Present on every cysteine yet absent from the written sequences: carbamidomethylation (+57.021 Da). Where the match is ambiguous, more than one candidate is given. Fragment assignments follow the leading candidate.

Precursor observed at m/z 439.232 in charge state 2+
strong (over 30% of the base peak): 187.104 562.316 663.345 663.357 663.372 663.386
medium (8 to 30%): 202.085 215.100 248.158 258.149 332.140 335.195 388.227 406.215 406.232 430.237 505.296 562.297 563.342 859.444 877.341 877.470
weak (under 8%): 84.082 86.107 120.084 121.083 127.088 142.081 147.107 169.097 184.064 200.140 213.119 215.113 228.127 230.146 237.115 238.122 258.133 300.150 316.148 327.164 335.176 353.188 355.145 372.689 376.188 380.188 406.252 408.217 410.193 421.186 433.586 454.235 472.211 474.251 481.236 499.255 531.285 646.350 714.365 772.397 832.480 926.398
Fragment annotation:
y2	248.158
y3	335.195
y4	406.232
y5	505.296
y6	562.316
y7	663.372
b2	215.100
b3	316.148
y2-H2O	230.146
y4-H2O	388.227
y7-NH3	646.350
b5-H2O	454.235
a2	187.104
parent-H2O(2+)	430.237
Imm-K-NH3	84.082
Call: DVTGVASTK [secure]
Intensity explained: 44%
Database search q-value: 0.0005
Protein's organism: Helicobacter pylori
Neutral mass: 876.449 Da
Order not shown by the fragments: D1-V2, T8-K9

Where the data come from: The sample: organism: Helicobacter pylori. Proteolysis was carried out with trypsin.